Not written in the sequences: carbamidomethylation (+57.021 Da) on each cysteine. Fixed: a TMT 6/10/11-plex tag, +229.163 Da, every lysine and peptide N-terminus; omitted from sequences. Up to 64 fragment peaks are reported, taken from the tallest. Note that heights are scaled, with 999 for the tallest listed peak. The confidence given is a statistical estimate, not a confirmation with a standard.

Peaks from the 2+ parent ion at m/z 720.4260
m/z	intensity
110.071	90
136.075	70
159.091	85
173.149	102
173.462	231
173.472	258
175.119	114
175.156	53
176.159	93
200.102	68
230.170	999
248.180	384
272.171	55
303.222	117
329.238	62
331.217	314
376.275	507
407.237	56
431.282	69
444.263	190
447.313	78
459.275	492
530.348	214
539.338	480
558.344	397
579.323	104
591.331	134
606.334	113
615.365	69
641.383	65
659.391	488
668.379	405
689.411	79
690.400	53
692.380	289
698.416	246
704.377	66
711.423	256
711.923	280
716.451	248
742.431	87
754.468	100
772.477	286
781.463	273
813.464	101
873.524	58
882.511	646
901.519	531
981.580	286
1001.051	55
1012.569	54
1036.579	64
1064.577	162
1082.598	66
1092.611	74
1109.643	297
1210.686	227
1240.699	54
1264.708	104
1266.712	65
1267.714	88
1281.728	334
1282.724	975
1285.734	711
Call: TQVTIEYK
Assignment confidence: 0.99
Mass error: -4.4 ppm | Bond coverage: 7 of 7 | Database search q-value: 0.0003 | Protein: S-adenosylmethionine synthase (CTHT_0009260, G0S098) | Position in protein: 185-192 | Taxon: Chaetomium thermophilum
Identified fragments: 136.075 [immonium Y] | 230.170 [whole tag] | 303.222 [a1] | 331.217 [b1] | 376.275 [y1] | 431.282 [a2] | 459.275 [b2] | 530.348 [a3] | 539.338 [y2] | 558.344 [b3] | 641.383 [b4-H2O] | 659.391 [b4] | 668.379 [y3] | 711.423 [precursor-H2O^2] | 711.923 [precursor-H2O^2 13C] | 754.468 [b5-H2O] | 772.477 [b5] | 781.463 [y4] | 873.524 [a6] | 882.511 [y5] | 901.519 [b6] | 981.580 [y6] | 1036.579 [a7] | 1064.577 [b7] | 1092.611 [y7-NH3] | 1109.643 [y7]

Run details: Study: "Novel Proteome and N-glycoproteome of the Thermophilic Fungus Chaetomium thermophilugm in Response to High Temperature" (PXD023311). The biological material was derived from Thermochaetoides thermophila. Proteolytic enzyme: trypsin. Fragmentation by HCD; spectra measured on Q Exactive Plus.